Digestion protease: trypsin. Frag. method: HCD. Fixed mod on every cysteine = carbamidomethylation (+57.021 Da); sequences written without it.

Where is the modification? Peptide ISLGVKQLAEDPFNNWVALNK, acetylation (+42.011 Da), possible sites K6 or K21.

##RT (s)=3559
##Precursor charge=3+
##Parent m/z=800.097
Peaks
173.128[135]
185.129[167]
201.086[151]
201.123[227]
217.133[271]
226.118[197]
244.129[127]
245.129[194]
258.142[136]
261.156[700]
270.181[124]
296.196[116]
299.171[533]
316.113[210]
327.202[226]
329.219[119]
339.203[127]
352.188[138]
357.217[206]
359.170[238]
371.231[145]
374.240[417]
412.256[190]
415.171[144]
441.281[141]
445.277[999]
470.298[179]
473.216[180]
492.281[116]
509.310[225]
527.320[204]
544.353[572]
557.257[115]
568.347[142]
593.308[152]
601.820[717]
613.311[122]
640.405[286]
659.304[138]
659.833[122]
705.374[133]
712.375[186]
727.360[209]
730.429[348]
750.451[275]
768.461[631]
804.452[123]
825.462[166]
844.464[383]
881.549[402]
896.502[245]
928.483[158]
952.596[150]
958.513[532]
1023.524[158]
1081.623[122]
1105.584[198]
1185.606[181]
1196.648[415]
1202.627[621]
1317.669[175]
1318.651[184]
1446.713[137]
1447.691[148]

ISLGVK(+42.01)QLAEDPFNNWVALNK, with K6 as the site. Evidence: y2 at 261.156, y4 at 445.277 and y10^2 at 601.820. Fits K6. Does not fit K21.

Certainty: fairly confident, 90%
Marked peaks: 261.156 y2; 374.240 y3; 445.277 y4; 544.353 y5; 730.429 y6; 844.464 y7; 958.513 y8; 1105.584 y9; 1202.627 y10; 601.820 y10^2; 1317.669 y11; 1446.713 y12; 201.123 b2; 371.231 b4; 470.298 b5; 640.405 b6; 768.461 b7; 881.549 b8; 441.281 b8^2; 952.596 b9; 1081.623 b10; 1196.648 b11; 244.129 y2-NH3; 357.217 y3-NH3; 527.320 y5-NH3; 1185.606 y10-NH3; 593.308 y10-NH3^2; 296.196 b3-H2O; 750.451 b7-H2O; 712.375 b13-NH3^2; 173.128 a2; 185.129 LA internal; 201.086 AE internal; 217.133 PF-CO internal; 245.129 PF internal; 270.181 VK(+42.01) internal; 299.171 K(+42.01)Q internal; 316.113 AED internal; 327.202 GVK(+42.01) internal; 359.170 PFN internal; 412.256 K(+42.01)QL internal; 415.171 NNW internal; 473.216 PFNN internal